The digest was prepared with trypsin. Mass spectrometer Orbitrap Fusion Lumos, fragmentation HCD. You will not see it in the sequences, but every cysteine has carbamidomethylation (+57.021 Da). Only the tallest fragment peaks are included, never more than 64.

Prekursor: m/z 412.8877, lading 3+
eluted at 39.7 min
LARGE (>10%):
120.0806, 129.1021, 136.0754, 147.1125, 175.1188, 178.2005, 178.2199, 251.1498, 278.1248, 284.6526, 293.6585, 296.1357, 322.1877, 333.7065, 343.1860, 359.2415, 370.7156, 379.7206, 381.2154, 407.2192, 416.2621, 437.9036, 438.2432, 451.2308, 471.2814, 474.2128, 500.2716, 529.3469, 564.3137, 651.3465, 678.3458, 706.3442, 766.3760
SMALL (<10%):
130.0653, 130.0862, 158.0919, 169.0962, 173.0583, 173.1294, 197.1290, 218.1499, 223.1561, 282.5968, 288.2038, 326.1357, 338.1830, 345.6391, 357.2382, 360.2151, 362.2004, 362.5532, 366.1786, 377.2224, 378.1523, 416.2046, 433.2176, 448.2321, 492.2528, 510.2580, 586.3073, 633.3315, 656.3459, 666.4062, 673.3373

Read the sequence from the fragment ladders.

Precursor record: m/z 412.8877 | charge 3+ | neutral mass 1235.641 Da.

y ions: C-terminus first, starting mass water plus a proton (19.018):
y1 175.1188: +156.1010 = R
y2 322.1877: +147.0689 = F
y3 451.2308: +129.0431 = E
y4 564.3137: +113.0829 = L/I
y5 651.3465: +87.0328 = S
y6 766.3760: +115.0295 = D
From the last y ion to the intact peptide (MH+): 470.27 = residues not identified by this step

The b ions, taken from the N-terminus, build up from a proton (1.007):
b2 343.1860: +342.1787 = perhaps R + W (order unknown)
b3 471.2814: +128.0954 = K
b4 586.3073: +115.0259 = D
b5 673.3373: +87.0300 = S

The steps fix (342.1787 Da)KDSLEFR, where a mass stands for residues that they leave open. Leu and Ile weigh the same, so both are written L.

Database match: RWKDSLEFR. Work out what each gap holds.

The gap of 342.1787 is RW, calculated 342.180.
The whole peptide comes to 1235.641 Da, against 1235.641 measured.

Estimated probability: 0.99
Identified fragments:
175.1188 → y1
322.1877 → y2
451.2308 → y3
564.3137 → y4
651.3465 → y5
766.3760 → y6
343.1860 → b2
471.2814 → b3
586.3073 → b4
293.6585 → b4 2+
673.3373 → b5
158.0919 → y1-NH3
433.2176 → y3-H2O
633.3315 → y5-H2O
284.6526 → b4-H2O 2+
120.0806 → immonium F